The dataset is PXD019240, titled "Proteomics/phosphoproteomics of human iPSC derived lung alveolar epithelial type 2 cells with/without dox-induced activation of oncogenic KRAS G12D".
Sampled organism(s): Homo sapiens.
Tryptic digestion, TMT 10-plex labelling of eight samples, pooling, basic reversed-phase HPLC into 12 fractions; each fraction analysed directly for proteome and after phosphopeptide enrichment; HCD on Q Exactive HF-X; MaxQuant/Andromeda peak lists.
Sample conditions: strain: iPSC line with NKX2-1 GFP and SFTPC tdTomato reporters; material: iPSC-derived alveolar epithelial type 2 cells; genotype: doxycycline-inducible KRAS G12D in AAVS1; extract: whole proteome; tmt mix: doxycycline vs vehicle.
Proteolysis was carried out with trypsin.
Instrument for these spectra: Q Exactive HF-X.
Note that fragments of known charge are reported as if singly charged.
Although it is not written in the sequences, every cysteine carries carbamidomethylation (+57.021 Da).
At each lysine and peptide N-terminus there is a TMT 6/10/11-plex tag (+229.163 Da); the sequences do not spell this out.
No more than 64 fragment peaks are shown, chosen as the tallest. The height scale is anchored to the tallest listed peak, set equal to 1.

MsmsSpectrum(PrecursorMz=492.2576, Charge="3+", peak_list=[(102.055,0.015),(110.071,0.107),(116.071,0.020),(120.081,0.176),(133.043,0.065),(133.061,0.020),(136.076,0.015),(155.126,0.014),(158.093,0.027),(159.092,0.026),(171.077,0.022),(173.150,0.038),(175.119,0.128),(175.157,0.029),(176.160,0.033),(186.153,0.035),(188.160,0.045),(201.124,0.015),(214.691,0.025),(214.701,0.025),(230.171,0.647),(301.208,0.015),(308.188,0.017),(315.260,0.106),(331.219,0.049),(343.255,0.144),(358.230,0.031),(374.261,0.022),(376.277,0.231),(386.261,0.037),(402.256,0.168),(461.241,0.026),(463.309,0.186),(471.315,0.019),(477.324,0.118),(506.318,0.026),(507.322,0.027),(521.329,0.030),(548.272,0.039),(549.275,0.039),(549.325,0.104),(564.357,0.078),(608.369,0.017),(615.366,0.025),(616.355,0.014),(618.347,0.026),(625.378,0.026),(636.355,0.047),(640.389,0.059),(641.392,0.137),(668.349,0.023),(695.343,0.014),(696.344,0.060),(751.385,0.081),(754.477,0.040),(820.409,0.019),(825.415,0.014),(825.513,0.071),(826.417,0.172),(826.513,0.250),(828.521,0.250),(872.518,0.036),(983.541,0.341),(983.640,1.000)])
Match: TAFSDCTSK
Chance of being right: 99%
Monoisotopic mass: 1473.7539 Da; Precursor error: -2.0 ppm; Residues the ladder does not order: none
Fragment annotation: F immonium (120.081); C(cam) immonium (133.043); cleaved tag (230.171); b1 (331.219); a2 (374.261); y1 (376.277); b2 (402.256); y2 (463.309); a3 (521.329); b3 (549.325); y3 (564.357); b4-18 (618.347); b4 (636.355); b5 (751.385)